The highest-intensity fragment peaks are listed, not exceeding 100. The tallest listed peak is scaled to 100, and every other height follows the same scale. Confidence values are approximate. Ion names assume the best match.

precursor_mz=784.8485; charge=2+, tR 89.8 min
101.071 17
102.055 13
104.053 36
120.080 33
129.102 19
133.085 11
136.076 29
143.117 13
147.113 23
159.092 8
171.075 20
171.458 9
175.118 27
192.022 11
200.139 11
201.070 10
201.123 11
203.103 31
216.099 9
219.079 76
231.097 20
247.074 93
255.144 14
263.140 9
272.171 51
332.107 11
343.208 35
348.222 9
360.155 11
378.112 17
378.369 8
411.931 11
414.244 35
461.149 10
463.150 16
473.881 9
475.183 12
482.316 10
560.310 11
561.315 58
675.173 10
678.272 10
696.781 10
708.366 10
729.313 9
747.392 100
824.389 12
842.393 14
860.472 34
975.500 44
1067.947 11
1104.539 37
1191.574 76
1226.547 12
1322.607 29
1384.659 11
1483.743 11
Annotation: y1 175.118 | y2 272.171 | y3 343.208 | y4 414.244 | y5 561.315 | y6 747.392 | y7 860.472 | y8 975.500 | y9 1104.539 | y10 1191.574 | y11 1322.607 | b2 247.074 | b3 378.112 | y2-NH3 255.144 | a2 219.079 | SED internal 332.107 | MSED internal 463.150 | imm(E) 102.055 | imm(M) 104.053 | imm(F) 120.080 | imm(W) 159.092
Assignment: DMMSEDIWFAAPR
How sure: confident
Formula: C69H101N17O21S2; Calculated monoisotopic mass: 1567.6799 Da; Backbone bonds with an ion: 11 of 12

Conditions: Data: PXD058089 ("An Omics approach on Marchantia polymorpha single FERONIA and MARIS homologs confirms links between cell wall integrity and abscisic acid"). Biological source: Marchantia polymorpha. Conditions of this sample: run type: fraction series; material: thallus with rhizoids; pooled conditions: Tak-1, Tak-2, Mpfer-1, Mpmri-1; extract: strong cation exchange fractionation; fraction: SCX fraction 6. Digestion of the proteins employed trypsin. The spectra come from Q Exactive Plus, and fragmentation was by HCD.